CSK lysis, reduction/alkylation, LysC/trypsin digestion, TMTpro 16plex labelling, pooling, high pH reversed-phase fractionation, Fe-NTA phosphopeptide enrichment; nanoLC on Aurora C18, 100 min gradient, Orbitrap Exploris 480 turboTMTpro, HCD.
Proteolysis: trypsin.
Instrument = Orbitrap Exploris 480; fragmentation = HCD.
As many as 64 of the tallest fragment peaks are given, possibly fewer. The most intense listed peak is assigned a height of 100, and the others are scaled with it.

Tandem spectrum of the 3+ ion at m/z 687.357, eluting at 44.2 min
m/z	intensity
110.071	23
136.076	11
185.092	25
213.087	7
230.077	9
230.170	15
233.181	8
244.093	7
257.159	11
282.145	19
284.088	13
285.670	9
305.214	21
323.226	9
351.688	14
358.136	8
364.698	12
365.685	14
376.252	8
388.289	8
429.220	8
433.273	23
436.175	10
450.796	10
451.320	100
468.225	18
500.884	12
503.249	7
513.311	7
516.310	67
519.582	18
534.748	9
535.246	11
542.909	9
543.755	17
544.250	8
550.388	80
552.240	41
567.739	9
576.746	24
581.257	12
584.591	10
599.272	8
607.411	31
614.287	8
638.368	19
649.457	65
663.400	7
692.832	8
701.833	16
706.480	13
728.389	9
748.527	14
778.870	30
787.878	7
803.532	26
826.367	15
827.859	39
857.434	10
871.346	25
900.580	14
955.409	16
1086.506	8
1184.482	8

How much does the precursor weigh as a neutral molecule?
2059.049 Da, found by subtracting 1.00728 from the m/z and multiplying the difference by 3.

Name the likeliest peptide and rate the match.
(+304.21)-QT(+79.97)PDENDQVVVK(+304.21)
Conf.: 99%

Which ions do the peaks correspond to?
305.214 whole tag, 358.136 internal NDQ, 433.273 b1, 451.320 y1, 516.310 b2-H3PO4, 550.388 y2, 614.287 b2, 649.457 y3, 728.389 b4-H3PO4, 748.527 y4, 826.367 b4, 857.434 b5-H3PO4, 955.409 b5, 1086.506 b7-H3PO4, 1184.482 b7